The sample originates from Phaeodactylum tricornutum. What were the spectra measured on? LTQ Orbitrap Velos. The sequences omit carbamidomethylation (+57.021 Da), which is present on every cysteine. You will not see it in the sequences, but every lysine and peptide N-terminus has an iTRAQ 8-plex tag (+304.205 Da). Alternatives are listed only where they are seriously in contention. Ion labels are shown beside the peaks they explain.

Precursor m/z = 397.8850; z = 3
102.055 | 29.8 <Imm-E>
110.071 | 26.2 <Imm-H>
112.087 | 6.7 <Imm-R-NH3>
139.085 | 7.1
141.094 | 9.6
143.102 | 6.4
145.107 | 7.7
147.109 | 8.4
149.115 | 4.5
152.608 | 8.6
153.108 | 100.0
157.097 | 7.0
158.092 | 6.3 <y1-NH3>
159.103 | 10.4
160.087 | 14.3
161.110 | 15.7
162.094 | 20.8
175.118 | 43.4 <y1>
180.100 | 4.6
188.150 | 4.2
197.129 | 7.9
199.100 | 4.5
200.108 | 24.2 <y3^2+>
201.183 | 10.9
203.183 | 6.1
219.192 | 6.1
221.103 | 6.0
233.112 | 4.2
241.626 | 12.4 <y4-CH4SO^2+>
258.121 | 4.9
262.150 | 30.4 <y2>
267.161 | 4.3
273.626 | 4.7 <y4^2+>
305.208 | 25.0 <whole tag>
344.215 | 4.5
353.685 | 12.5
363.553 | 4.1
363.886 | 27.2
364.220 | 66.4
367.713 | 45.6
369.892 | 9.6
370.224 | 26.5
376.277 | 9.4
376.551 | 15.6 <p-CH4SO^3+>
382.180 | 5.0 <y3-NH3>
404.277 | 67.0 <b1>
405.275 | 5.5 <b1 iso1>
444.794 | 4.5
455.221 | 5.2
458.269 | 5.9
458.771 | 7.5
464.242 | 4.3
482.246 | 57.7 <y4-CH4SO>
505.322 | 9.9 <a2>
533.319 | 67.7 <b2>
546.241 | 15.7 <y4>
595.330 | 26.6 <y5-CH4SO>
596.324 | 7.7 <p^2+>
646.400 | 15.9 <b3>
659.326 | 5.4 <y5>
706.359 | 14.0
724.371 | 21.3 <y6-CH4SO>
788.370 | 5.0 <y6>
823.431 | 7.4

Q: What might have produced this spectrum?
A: VELM(ox)HSR
Match confidence: 0.99

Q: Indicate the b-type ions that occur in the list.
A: b1, b2 and b3.

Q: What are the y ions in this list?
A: y1, y2, y3, y4, y5 and y6.

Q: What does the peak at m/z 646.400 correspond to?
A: The signal at m/z 646.400 corresponds to b3, namely the first 3 residues (VEL), charge 1+.

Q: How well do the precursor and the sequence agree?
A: Compared with the calculated m/z (397.8868), the error amounts to -4.4 ppm.